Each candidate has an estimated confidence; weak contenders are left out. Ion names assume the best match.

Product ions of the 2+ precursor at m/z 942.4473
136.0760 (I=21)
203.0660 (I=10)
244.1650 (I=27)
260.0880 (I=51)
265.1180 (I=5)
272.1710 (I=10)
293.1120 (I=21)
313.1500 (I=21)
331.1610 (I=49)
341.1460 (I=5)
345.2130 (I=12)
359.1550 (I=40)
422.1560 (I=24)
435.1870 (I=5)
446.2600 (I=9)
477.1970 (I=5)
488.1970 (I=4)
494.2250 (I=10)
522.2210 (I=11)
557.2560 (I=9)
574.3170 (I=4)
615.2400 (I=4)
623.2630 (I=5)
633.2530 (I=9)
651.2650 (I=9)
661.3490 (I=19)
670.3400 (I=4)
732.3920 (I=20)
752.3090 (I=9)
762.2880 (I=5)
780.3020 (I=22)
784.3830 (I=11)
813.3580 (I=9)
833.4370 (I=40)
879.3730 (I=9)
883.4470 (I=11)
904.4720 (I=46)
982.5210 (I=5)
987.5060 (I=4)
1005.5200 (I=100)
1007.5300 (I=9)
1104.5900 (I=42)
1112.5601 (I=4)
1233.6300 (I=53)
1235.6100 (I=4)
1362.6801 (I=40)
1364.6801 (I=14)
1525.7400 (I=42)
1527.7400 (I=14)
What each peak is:
* 1005.5200 = y_10
* 1233.6300 = y_12
* 260.0880 = b_3
* 331.1610 = a_4
* 904.4720 = y_9
* 1104.5900 = y_11
* 1525.7400 = y_14
* 359.1550 = b_4
* 833.4370 = y_8
* 1362.6801 = y_13
* 244.1650 = y_2
* 422.1560 = internal YEE
* 780.3020 = b_7
* 136.0760 = imm. Y
* 293.1120 = internal YE
* 732.3920 = y_7
* 661.3490 = y_6
* 345.2130 = y_3
* 522.2210 = b_5
* 203.0660 = b_2
* 494.2250 = a_5
* 446.2600 = y_4
* 633.2530 = b_6-H2O
* 651.2650 = b_6
* 752.3090 = a_7
* 879.3730 = b_8
* 265.1180 = internal YE-CO
* 341.1460 = b_4-H2O
* 435.1870 = internal DGVY
* 623.2630 = a_6
* 762.2880 = b_7-H2O
* 574.3170 = y_5
* 987.5060 = y_10-H2O
Possible peptides:
#1 SDGVYEEVTATASQTTPK: 99%
Share of listed intensity explained: 85%; Cleavages seen: 15 of 17; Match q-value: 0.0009; Measured neutral mass: 1882.880 Da

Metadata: Taxon: Mus musculus. Conditions of this sample: material: brain. Protease used: trypsin. MS used: Q Exactive.